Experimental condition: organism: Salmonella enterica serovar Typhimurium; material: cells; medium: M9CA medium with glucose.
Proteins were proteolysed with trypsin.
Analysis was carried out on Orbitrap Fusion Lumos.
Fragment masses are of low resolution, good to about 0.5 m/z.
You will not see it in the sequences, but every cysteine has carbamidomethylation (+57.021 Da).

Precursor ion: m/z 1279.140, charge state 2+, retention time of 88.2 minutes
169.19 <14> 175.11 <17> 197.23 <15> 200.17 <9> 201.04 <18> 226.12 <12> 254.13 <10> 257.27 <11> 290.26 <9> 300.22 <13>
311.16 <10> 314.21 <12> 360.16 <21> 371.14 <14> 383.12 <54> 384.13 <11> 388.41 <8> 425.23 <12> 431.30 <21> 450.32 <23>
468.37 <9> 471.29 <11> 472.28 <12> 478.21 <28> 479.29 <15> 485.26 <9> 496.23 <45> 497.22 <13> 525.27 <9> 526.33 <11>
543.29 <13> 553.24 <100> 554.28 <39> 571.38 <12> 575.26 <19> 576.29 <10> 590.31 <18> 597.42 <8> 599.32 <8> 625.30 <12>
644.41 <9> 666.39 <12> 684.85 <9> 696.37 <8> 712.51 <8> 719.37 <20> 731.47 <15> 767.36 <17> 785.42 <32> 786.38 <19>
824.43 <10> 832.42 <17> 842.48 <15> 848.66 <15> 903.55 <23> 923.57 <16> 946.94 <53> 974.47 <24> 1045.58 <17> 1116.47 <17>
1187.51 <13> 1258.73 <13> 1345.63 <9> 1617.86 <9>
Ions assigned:
175.11 y1
290.26 y2
575.26 y4
785.42 y6
731.47 y12^2+
848.66 y14^2+
946.94 y16^2+
254.13 b3
383.12 b4
496.23 b5
553.24 b6
666.39 b7
371.14 y3-H2O
478.21 b5-H2O
1617.86 b16-H2O
226.12 a3
525.27 a6
767.36 y6-H2O or y13^2+
384.13 b4 isotope
497.22 b5 isotope
554.28 b6 isotope
576.29 y4 isotope
786.38 y6 isotope
Candidate: [-17.0265]-QAAELGIPVYAPDNVNHPIWVDR
How sure: confident, 99%
PTMs: cyclisation to pyroglutamate on the N-terminus | Share of listed intensity explained: 50% | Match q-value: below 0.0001 | Order not shown by the fragments: Q1-A3, P8-V9, Y10-A11, P12-H17, P18-I19, W20-V21